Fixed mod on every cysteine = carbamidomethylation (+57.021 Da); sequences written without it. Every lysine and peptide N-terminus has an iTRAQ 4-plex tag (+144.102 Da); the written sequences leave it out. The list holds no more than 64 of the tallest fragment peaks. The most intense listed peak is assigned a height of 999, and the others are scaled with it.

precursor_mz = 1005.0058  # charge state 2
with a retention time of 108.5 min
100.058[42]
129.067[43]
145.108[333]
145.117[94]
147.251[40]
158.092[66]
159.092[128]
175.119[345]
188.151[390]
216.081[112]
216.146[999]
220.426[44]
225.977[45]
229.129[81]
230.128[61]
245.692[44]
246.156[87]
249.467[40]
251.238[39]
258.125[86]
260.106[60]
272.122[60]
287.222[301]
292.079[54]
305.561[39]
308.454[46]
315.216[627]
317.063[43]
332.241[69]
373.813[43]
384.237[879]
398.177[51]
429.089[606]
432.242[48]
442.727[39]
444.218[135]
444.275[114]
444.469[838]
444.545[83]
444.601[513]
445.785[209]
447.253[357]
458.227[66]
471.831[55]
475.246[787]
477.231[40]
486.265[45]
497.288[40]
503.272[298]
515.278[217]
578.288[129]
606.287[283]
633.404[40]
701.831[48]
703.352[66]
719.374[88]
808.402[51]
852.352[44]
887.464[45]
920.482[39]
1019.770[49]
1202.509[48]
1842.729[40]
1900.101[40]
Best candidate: AVCMLSNTTAIAEAWAR
Confidence: 0.99
Mods: only the fixed ones
Elemental formula: C83[13C]3H141N24[15N]O26S2
Theoretical neutral mass: 2007.9992 Da
Mass error: -1.1 ppm
Measured neutral mass: 2007.997 Da
Peak labels:
100.058[42] unknown
129.067[43] unknown
145.108[333] unknown
145.117[94] unknown
147.251[40] unknown
158.092[66] y1-NH3
159.092[128] immonium W
175.119[345] y1
188.151[390] a1
216.081[112] unknown
216.146[999] b1
220.426[44] unknown
225.977[45] unknown
229.129[81] y2-NH3
230.128[61] internal AW-CO
245.692[44] unknown
246.156[87] y2
249.467[40] unknown
251.238[39] unknown
258.125[86] internal AW
260.106[60] internal VC
272.122[60] internal AEA
287.222[301] a2
292.079[54] internal CM
305.561[39] unknown
308.454[46] unknown
315.216[627] b2
317.063[43] unknown
332.241[69] unknown
373.813[43] unknown
384.237[879] unknown
398.177[51] unknown
429.089[606] unknown
432.242[48] y3
442.727[39] unknown
444.218[135] unknown
444.275[114] unknown
444.469[838] unknown
444.545[83] unknown
444.601[513] unknown
445.785[209] unknown
447.253[357] a3
458.227[66] unknown
471.831[55] unknown
475.246[787] b3
477.231[40] unknown
486.265[45] unknown
497.288[40] unknown
503.272[298] y4
515.278[217] unknown
578.288[129] a4
606.287[283] b4
633.404[40] unknown
701.831[48] unknown
703.352[66] y6
719.374[88] b5
808.402[51] unknown
852.352[44] unknown
887.464[45] y8
920.482[39] unknown
1019.770[49] unknown
1202.509[48] unknown
1842.729[40] unknown
1900.101[40] unknown

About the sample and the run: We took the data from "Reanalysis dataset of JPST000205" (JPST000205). Species sampled: Homo sapiens. Recorded for this sample: strain: HCT116; material: cells; health: colorectal cancer; itraq mix: metastatic clone (116, 117) vs non-metastatic parent clone (114, 115). Peptides were generated by digestion with trypsin. Acquisition instrument: LTQ Orbitrap Velos.